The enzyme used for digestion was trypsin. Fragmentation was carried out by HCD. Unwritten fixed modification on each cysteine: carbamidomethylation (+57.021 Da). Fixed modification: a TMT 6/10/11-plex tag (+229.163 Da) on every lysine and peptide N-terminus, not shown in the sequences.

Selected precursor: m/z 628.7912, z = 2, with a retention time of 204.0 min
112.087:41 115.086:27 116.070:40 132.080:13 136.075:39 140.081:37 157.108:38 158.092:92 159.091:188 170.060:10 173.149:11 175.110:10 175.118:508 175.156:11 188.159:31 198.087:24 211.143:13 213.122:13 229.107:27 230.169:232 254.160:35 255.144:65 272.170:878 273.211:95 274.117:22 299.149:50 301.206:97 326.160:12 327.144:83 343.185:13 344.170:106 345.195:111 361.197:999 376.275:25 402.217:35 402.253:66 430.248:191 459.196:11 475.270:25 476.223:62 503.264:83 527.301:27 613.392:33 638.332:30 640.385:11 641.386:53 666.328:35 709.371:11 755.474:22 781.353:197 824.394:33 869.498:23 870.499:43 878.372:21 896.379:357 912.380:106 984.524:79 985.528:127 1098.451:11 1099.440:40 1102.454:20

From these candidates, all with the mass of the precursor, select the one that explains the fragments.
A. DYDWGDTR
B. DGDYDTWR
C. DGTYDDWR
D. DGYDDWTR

Selected: C, DGTYDDWR. b and y ion matches: 3 for A, 6 for B, 10 for C and 4 for D.

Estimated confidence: secure
Peak identities: 112.087 = imm. R-NH3, 136.075 = imm. Y, 157.108 = y1-H2O, 158.092 = y1-NH3, 159.091 = imm. W, 175.118 = y1, 230.169 = intact tag, 343.185 = y2-H2O, 344.170 = y2-NH3, 345.195 = b1, 361.197 = y2, 402.217 = b2, 459.196 = y3-NH3, 475.270 = a3, 476.223 = y3, 503.264 = b3, 638.332 = a4, 666.328 = b4, 781.353 = b5, 878.372 = b6-H2O, 896.379 = b6, 912.380 = y7